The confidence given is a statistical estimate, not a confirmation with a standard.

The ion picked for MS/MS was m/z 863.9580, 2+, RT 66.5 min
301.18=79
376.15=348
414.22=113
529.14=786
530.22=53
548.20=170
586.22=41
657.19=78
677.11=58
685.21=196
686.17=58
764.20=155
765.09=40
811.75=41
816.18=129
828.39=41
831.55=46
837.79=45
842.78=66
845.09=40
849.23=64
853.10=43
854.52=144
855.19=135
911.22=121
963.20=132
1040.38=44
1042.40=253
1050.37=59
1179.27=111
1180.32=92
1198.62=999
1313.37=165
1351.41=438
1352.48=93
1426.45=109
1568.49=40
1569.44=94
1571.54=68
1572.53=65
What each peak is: 301.18 b1+, 376.15 y1+, 414.22 b2+, 529.14 b3+, 548.20 y3+, 586.22 b4+, 677.11 y4+, 685.21 b5+, 686.17 b5+ isotope, 764.20 y5+, 765.09 y5+ isotope, 816.18 b6+, 854.52 precursor-H2O++, 911.22 y6+, 963.20 b7+, 1042.40 y7+, 1050.37 b8+, 1179.27 b9+, 1180.32 b9+ isotope, 1198.62 y9+, 1313.37 y10+, 1351.41 b11+, 1352.48 b11+ isotope, 1426.45 y11+
Assignment: [+229.1629]-AIDGVMFSEGDK[+229.1629]
How sure: secure, 99%
Modified residues: a TMT 6/10/11-plex tag on the N-terminus and a TMT 6/10/11-plex tag on K12
Formula: C70[13C]8H125N15[15N]2O24S
Calculated monoisotopic mass: 1725.9013 Da
Error: +0.1 ppm
Matched intensity: 84%
Cleavages seen: 10 of 11
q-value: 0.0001
Source protein: Neural cell adhesion molecule 2 (Ncam2, O35136)
Location: 337-348
Protein's organism: Mus musculus
Stretches of unproven order: G10-D11

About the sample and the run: Sample species: Mus musculus. Peptides were produced with trypsin as the protease. Fragmentation was carried out by CID. Fragment masses are of low resolution, good to about 0.5 m/z.